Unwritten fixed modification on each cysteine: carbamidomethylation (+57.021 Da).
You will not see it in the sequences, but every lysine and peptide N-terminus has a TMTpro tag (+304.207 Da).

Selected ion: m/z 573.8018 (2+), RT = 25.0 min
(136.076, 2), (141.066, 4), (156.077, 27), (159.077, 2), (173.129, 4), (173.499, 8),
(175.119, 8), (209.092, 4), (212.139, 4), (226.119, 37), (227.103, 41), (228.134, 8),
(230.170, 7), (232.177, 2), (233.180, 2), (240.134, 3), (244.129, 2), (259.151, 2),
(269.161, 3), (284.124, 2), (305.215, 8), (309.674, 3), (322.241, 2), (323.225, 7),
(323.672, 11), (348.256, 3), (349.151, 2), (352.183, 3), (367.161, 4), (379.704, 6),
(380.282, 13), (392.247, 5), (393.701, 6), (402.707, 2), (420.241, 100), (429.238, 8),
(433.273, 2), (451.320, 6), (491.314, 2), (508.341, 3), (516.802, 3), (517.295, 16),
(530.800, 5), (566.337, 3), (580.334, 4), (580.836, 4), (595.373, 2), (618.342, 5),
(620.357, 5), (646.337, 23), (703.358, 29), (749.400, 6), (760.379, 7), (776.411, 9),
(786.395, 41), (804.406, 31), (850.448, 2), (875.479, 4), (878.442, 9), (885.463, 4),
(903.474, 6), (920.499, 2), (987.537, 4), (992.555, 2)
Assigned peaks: [(141.066, "GT-H2O internal"), (159.077, "GT internal"), (226.119, "y2-H2O"), (227.103, "y2-NH3"), (228.134, "VQ internal"), (244.129, "y2"), (284.124, "PEG internal"), (305.215, "tag ion"), (392.247, "a1"), (420.241, "b1"), (517.295, "b2"), (618.342, "a3"), (646.337, "b3"), (703.358, "b4"), (776.411, "a5"), (786.395, "b5-H2O"), (804.406, "b5"), (875.479, "a6"), (885.463, "b6-H2O"), (903.474, "b6")]
Top hit: DPEGTVQP
Posterior probability: 98%
Chemical formula: C43[13C]7H80N10[15N]2O18 | Mass error: +0.1 ppm | Intensity explained: 63% | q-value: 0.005 | Order not shown by the fragments: Q7-P8

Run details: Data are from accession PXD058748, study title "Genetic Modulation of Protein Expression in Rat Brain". The biological source of the sample is Rattus norvegicus. The digesting enzyme was trypsin. Setup: Orbitrap Fusion, HCD.